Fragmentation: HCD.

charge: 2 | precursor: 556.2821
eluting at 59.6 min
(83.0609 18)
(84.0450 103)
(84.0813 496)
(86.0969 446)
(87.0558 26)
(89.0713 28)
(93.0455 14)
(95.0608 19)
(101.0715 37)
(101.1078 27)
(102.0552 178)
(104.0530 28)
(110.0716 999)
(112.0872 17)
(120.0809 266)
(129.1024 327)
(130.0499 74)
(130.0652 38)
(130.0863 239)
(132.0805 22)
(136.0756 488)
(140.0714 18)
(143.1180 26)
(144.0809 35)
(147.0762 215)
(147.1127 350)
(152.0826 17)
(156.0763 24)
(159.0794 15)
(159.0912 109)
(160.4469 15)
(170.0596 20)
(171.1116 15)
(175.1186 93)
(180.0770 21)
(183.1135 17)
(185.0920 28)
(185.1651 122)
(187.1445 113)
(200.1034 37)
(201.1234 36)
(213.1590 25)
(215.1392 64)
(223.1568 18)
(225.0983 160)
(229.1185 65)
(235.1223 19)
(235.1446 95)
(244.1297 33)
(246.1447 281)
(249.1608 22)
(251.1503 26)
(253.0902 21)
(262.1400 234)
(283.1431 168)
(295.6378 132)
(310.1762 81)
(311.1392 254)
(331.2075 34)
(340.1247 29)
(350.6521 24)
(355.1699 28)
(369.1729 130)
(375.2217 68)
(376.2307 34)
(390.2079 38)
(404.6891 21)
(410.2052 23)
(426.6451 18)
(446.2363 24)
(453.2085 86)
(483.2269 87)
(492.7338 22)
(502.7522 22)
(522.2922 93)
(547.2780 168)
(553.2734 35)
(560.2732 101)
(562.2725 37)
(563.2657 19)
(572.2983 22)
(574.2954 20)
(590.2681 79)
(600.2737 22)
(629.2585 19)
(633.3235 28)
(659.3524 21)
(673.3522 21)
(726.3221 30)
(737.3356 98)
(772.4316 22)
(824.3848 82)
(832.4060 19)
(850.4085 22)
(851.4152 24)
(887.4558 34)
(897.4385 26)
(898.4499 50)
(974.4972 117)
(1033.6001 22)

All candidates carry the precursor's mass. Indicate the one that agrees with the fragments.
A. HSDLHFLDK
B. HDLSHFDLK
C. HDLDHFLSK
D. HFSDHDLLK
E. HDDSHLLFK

The peptide is HSDLHFLDK (A). b and y ions that find a matching peak: 16 for A, 12 for B, 4 for C, 3 for D and 4 for E.

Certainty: near certain, 99%
Peak assignments: y1+ 147.1127, y2+ 262.1400, y3+ 375.2217, y4+ 522.2922, y5+ 659.3524, y6+ 772.4316, y7+ 887.4558, y8+ 974.4972, b2+ 225.0983, b3+ 340.1247, b4+ 453.2085, b5+ 590.2681, b5++ 295.6378, b6+ 737.3356, b6++ 369.1729, b8++ 483.2269, y1-H2O+ 129.1024, y1-NH3+ 130.0863, y2-H2O+ 244.1297, b7-H2O+ 832.4060, a5+ 562.2725, p-H2O++ 547.2780, int(DL-CO) 201.1234, int(LH-CO) 223.1568, int(DL) 229.1185, int(LH) 251.1503, immonium K-NH3 84.0813, immonium L/I 86.0969, immonium K 101.1078, immonium H 110.0716, immonium F 120.0809